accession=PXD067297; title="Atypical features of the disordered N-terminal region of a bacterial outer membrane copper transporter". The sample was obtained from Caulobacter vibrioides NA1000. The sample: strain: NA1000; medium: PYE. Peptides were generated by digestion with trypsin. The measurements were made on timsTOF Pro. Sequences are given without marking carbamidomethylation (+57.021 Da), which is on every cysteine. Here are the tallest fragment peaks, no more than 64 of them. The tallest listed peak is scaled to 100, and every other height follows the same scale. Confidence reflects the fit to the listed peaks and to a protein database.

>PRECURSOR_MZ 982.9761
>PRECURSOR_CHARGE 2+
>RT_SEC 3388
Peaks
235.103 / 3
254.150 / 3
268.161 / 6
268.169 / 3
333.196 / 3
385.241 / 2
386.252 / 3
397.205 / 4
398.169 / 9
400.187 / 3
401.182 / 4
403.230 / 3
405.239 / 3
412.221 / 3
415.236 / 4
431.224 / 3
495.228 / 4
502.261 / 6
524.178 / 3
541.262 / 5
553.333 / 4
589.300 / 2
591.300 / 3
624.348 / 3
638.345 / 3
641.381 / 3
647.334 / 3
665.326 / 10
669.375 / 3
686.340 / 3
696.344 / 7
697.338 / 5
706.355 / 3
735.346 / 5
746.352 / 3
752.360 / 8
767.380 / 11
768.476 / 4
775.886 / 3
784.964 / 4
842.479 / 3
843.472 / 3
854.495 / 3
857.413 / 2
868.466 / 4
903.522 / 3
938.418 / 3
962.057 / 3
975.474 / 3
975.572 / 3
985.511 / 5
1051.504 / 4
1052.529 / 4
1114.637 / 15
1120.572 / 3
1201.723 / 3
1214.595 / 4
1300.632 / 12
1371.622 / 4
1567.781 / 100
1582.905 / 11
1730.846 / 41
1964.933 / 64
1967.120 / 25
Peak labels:
333.196	y2
398.169	b3
412.221	internal-PVASG
495.228	b4
541.262	internal-PVASGE
665.326	b6
686.340	y12++
696.344	y5
752.360	b7
767.380	y6
775.886	y14-NH3++
857.413	y15-NH3++
938.418	b9
1051.504	b10
1300.632	y11
1567.781	y14
1730.846	y15
Suggested sequence: YAYPVASGELFAFTDWK
Estimated confidence: high
Calculated monoisotopic mass: 1963.9356 Da
Intensity explained: 47%
Bond coverage: 11 of 16
From protein: TonB-dependent receptor (CCNA_02048, A0A0H3C9P0)
Residues: 632-648
Measured neutral mass: 1963.938 Da